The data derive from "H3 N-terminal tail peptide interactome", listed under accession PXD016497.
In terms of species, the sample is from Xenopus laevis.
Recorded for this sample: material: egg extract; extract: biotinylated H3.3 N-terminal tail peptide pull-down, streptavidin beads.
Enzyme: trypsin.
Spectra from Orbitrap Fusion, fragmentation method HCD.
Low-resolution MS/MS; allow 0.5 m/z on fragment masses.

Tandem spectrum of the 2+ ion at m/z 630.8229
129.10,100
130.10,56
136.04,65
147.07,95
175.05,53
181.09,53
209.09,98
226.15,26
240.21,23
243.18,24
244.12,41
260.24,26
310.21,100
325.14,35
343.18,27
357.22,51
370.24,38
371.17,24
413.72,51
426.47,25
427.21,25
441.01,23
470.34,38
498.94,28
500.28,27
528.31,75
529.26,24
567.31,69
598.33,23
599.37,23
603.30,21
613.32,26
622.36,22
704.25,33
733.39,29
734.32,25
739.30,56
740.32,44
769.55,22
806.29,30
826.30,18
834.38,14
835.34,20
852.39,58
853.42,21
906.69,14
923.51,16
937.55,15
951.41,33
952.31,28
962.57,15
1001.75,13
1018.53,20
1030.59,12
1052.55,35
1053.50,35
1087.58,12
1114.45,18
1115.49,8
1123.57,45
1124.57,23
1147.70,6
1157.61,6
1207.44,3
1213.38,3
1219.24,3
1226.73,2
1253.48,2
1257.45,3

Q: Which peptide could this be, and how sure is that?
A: HADGFPNLVYK
Match confidence: 99%

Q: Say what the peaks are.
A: {"y1-H2O": 129.10, "Y immonium": 136.04, "y1": 147.07, "a2": 181.09, "b2": 209.09, "y2": 310.21, "b7(2+)": 370.24, "y7(2+)": 441.01, "b5": 528.31, "b5+i": 529.26, "y6": 733.39, "b7": 739.30, "b8-H2O": 834.38, "b8-NH3": 835.34, "b8": 852.39, "b8+i": 853.42, "a9": 923.51, "y8": 937.55, "b9": 951.41, "y9": 1052.55, "b10": 1114.45, "b10+i": 1115.49, "y10": 1123.57, "y10+i": 1124.57}

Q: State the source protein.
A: Methyltransferase DDB_G0268948 (XB5885669.L, A0A1L8EX65), residues 81 to 91.

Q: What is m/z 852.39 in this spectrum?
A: Ion: b8. m/z: 852.39. Corresponds to the first 8 residues (HADGFPNL), charge 1+.

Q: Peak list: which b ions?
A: b2, b5, b7, b8, b9 and b10.

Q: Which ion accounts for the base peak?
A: m/z 129.10 is assigned as y1-H2O, that is, the last residue (K), charge 1+ after loss of water.